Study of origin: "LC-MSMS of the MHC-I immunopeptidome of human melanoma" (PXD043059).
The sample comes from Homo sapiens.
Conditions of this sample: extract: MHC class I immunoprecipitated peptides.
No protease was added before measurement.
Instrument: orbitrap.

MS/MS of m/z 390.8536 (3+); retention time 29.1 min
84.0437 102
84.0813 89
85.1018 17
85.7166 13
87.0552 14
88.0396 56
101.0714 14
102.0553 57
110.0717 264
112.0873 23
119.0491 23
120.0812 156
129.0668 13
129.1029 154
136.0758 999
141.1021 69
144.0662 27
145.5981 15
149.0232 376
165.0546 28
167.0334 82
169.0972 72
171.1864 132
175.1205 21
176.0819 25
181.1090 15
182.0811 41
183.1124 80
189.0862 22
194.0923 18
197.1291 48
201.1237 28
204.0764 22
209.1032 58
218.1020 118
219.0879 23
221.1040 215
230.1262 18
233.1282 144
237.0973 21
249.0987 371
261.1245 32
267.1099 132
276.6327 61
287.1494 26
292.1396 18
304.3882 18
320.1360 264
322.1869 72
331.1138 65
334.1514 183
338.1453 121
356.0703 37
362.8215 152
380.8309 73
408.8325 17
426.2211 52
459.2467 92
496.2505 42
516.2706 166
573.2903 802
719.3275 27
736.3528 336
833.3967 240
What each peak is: 322.1869 is y2 | 459.2467 is y3 | 230.1262 is y3++ | 516.2706 is y4 | 573.2903 is y5 | 287.1494 is y5++ | 736.3528 is y6 | 833.3967 is y7 | 267.1099 is b2 | 338.1453 is b3 | 218.1020 is b4++ | 719.3275 is y6-NH3 | 249.0987 is b2-H2O | 320.1360 is b3-H2O | 102.0553 is a1 | 141.1021 is internal AP-CO | 169.0972 is internal AP | 181.1090 is internal HA-CO | 209.1032 is internal HA | 233.1282 is internal PY-CO | 261.1245 is internal PY | 84.0437 is imm E-H2O | 110.0717 is imm H | 112.0873 is imm R-NH3 | 120.0812 is imm F | 136.0758 is imm Y
Proposed sequence: EHAPYGGHRF (99%)
Error: +2.0 ppm
Intensity explained: 67%
Bond coverage: 7 of 9
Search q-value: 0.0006
From protein: Alpha-N-acetylgalactosaminide alpha-2,6-sialyltransferase 3 (ST6GALNAC3, Q8NDV1)
Observed mass: 1169.539 Da
Order not shown by the fragments: E1-H2, R9-F10